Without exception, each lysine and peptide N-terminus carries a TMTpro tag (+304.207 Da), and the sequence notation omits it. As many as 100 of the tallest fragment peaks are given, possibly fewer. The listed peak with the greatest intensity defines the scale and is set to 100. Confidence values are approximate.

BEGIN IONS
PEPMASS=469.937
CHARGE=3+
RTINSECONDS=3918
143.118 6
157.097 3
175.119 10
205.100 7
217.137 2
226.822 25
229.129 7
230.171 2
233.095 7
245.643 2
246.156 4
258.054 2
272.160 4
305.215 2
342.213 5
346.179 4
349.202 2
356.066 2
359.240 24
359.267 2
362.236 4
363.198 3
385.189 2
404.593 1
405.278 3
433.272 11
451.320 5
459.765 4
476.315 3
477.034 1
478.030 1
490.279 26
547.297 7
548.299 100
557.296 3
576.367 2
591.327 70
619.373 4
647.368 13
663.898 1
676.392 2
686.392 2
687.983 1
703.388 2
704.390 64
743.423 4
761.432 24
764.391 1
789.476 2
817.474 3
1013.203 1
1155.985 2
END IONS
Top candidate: GADVGITMIAR
Assignment confidence: 99%
PTMs: only the fixed ones | Chemical formula: C54[13C]7H107N15[15N]2O18S | Intensity explained: 83% | Precursor neutral mass: 1406.789 Da
What each peak is:
| m/z | ion |
|---|---|
| 157.097 | int(VG) |
| 175.119 | y1+ |
| 205.100 | int(TM-CO) |
| 229.129 | y2-NH3+ |
| 233.095 | int(TM) |
| 245.643 | y4++ |
| 246.156 | y2+ |
| 272.160 | int(GIT) |
| 305.215 | whole tag |
| 342.213 | y3-NH3+ |
| 346.179 | int(ITM) |
| 359.240 | y3+ |
| 362.236 | b1+ |
| 405.278 | a2+ |
| 433.272 | b2+ |
| 490.279 | y4+ |
| 548.299 | b3+ |
| 591.327 | y5+ |
| 619.373 | a4+ |
| 647.368 | b4+ |
| 676.392 | a5+ |
| 704.390 | b5+ |
| 743.423 | y7-H2O+ |
| 761.432 | y7+ |
| 789.476 | a6+ |
| 817.474 | b6+ |

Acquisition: For digestion, trypsin was used. Instrument for these spectra: Orbitrap Fusion Lumos.